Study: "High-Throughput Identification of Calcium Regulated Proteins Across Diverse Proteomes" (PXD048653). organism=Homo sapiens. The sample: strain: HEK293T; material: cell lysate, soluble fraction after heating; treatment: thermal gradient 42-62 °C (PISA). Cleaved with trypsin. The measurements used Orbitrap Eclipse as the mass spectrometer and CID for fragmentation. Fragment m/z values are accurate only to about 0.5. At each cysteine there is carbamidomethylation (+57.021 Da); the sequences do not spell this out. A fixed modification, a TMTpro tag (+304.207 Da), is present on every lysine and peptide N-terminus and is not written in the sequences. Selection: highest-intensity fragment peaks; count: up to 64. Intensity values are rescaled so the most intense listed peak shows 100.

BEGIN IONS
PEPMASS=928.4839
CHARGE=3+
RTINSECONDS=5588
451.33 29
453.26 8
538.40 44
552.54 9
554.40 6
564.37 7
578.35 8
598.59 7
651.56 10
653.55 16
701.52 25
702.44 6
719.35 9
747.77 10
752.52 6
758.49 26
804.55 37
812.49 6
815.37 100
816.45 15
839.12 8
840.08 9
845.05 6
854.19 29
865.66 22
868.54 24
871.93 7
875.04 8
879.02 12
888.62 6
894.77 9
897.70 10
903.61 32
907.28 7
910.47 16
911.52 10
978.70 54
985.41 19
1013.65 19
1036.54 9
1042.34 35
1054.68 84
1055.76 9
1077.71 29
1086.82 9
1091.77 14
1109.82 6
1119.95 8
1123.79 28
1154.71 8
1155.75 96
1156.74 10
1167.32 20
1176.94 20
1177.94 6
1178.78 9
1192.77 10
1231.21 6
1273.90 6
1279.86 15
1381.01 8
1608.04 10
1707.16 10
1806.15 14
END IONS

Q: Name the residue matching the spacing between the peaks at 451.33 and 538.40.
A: The gap comes to 87.07. The residue that fits is serine (S), residue mass 87.03.

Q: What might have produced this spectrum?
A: SGCQMSVTPQGGIVVYGGYSK
Estimated confidence: near certain

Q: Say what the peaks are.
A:
y_1	451.33
y_2	538.40
y_3	701.52
b_11++ or b_4-H2O	719.35
y_4	758.49
b_13++	804.55
y_13++ or y_5	815.37
b_14-H2O++	845.05
b_14++	854.19
y_14++	865.66
b_5	868.54
b_15-H2O++	894.77
b_15++	903.61
y_6	978.70
b_16++	985.41
b_17++	1013.65
b_7-H2O	1036.54
b_18++	1042.34
b_7	1054.68
b_7 isotope	1055.76
y_7	1077.71
b_19++	1123.79
b_8	1155.75
b_8 isotope	1156.74
b_20++	1167.32
y_8	1176.94
y_8 isotope	1177.94
b_10	1381.01
b_13	1608.04
b_14	1707.16
b_15	1806.15

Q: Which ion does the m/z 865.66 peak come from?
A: Ion y_14++ is the peak at m/z 865.66: the last 14 residues (TPQGGIVVYGGYSK), charge 2+.

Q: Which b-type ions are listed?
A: b5, b7, b8, b10, b13, b14, b15, b16, b17, b18, b19 and b20.